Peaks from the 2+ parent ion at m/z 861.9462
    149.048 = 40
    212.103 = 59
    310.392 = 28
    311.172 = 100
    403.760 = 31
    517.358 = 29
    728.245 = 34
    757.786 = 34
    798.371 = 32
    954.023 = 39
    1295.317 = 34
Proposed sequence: NPVIVVSGDHSTPC[+57.0215]IK [tentative]
Measured neutral mass: 1721.878 Da
Assignments: 212.10: b2, 311.17: b3

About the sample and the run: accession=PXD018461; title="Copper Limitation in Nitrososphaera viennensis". The sample derives from Nitrososphaera viennensis EN76. Sample conditions: strain: EN76; material: cells; treatment: copper limitation (TETA chelator); time: 13 days; extract: TRIzol protein extract. Peptides were produced with trypsin as the protease. Spectrometer: Q Exactive Plus. Charge deconvolution was applied to those fragments whose charge was readable.